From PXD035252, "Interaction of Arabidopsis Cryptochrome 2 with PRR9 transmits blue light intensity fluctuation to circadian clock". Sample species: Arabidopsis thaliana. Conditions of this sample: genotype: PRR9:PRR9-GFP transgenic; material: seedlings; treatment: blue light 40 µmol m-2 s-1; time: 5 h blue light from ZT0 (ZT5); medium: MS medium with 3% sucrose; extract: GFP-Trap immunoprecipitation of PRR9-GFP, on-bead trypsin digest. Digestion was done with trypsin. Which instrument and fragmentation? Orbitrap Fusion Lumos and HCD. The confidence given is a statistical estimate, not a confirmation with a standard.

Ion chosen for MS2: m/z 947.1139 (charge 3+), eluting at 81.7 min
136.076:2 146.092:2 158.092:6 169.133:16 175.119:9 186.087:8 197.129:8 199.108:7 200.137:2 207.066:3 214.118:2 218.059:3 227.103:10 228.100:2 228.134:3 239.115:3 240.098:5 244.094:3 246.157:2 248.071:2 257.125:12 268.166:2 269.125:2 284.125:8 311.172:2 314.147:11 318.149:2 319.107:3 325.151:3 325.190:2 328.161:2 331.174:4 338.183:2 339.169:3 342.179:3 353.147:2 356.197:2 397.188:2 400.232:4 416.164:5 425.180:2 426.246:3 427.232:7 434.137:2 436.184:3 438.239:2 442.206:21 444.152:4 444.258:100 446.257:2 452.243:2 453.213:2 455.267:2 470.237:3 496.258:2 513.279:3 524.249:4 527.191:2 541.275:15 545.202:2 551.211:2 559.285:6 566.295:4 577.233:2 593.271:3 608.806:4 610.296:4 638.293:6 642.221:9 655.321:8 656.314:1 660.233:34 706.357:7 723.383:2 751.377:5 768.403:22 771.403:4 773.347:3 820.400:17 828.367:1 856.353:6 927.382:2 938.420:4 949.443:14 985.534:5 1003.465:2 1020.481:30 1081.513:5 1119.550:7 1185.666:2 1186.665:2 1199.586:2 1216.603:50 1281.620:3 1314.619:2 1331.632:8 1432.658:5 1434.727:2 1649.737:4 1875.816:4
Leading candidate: [Carbamidomethyl]-GAQQVNLPVPEGC[Carbamidomethyl]TDPVAENFDPTAR
Confidence: 0.70
Precursor neutral mass: 2838.320 Da
Fragment assignments:
* 158.092 = a2
* 169.133 = int. PV-CO
* 175.119 = y1
* 186.087 = b2
* 197.129 = int. PV
* 199.108 = int. PT
* 214.118 = y4-NH3 2+
* 218.059 = int. GC[Carbamidomethyl]
* 227.103 = int. PE
* 228.134 = int. QV
* 244.094 = int. EN
* 246.157 = y2
* 257.125 = int. QQ
* 268.166 = int. PVA
* 284.125 = int. PEG
* 314.147 = b3
* 319.107 = int. GC[Carbamidomethyl]T
* 325.190 = int. NLP
* 328.161 = int. AQQ
* 342.179 = int. QVN
* 356.197 = int. QQV
* 425.180 = b4-NH3
* 426.246 = y4-H2O
* 427.232 = y4-NH3
* 434.137 = int. GC[Carbamidomethyl]TD
* 442.206 = b4
* 444.258 = y4
* 455.267 = int. QVNL
* 470.237 = int. QQVN
* 513.279 = a5
* 524.249 = b5-NH3
* 541.275 = b5
* 545.202 = int. PEGC[Carbamidomethyl]T
* 559.285 = y5
* 608.806 = y11 2+
* 638.293 = b6-NH3
* 655.321 = b6
* 660.233 = int. PEGC[Carbamidomethyl]TD
* 706.357 = y6
* 751.377 = b7-NH3
* 768.403 = b7
* 820.400 = y7
* 938.420 = y17 2+
* 949.443 = y8
* 1003.465 = y9-NH3
* 1020.481 = y9
* 1119.550 = y10
* 1199.586 = y22 2+
* 1216.603 = y11
* 1331.632 = y12
* 1649.737 = y15
* 1875.816 = y17